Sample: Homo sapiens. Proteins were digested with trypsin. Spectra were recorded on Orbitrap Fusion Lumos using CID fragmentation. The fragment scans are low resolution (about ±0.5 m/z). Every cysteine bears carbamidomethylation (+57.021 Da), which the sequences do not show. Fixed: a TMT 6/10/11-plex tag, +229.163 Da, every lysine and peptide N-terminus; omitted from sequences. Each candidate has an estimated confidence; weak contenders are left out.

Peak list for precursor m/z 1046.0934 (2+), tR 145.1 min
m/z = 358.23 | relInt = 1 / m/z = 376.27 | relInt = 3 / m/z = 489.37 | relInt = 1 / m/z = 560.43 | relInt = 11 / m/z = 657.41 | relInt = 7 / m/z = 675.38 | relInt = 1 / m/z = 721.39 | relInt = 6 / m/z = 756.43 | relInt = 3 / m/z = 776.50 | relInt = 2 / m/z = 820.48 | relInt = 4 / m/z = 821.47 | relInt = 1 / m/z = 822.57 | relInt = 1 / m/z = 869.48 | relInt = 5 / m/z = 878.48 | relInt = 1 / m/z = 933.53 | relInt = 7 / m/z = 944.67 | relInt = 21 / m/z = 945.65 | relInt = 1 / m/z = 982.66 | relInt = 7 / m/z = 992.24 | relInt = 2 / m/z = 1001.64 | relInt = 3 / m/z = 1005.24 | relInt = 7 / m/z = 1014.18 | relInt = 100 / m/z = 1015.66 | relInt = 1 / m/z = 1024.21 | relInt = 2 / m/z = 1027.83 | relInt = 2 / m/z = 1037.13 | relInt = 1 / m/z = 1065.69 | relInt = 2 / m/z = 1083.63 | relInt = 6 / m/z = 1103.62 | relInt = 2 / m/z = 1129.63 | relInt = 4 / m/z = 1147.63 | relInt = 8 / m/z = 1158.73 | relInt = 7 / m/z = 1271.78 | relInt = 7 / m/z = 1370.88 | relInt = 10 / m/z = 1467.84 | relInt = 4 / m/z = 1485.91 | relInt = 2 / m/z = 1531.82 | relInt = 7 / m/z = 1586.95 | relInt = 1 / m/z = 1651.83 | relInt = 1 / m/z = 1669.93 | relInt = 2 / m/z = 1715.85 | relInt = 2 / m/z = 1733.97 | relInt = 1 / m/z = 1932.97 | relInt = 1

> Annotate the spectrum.
m/z 376.27: y1
m/z 489.37: y2
m/z 560.43: y3
m/z 657.41: y4-H2O
m/z 675.38: y4
m/z 721.39: b4
m/z 776.50: y5
m/z 820.48: b5
m/z 821.47: b5 iso1
m/z 933.53: b6
m/z 944.67: y7
m/z 945.65: y7 iso1
m/z 1129.63: b8-H2O
m/z 1147.63: b8
m/z 1158.73: y9
m/z 1271.78: y10
m/z 1370.88: y11
m/z 1467.84: y12-H2O
m/z 1485.91: y12
m/z 1531.82: b12
m/z 1715.85: b14

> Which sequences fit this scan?
QM(+15.99)TDVLLTPATDALK (0.99)